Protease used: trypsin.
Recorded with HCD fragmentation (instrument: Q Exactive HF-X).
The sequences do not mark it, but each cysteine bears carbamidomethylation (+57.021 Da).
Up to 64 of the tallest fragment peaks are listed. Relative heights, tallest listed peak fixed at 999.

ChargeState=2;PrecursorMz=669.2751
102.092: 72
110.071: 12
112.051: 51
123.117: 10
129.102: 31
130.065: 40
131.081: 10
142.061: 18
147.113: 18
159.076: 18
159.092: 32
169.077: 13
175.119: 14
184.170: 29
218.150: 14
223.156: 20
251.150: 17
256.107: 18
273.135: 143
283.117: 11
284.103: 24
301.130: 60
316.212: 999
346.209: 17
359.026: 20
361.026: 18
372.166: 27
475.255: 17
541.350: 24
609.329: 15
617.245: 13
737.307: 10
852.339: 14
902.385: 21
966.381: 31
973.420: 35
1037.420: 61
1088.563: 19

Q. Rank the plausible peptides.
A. NWANDM[Oxidation]DEGAAK, probability 0.99

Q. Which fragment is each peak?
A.
ion	m/z
y1-H2O	129.102
y1	147.113
imm(W)	159.092
y2	218.150
a2	273.135
b2-H2O	283.117
b2-NH3	284.103
b2	301.130
y4	346.209
b3	372.166
y5	475.255
y7	737.307
y8	852.339
y9-CH4SO	902.385
y9	966.381
y10-CH4SO	973.420
y10	1037.420

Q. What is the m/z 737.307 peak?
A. Ion y7 is the peak at m/z 737.307: the last 7 residues (MDEGAAK), charge 1+.

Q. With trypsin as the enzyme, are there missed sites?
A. The peptide contains none.

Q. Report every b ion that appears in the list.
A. b2 and b3.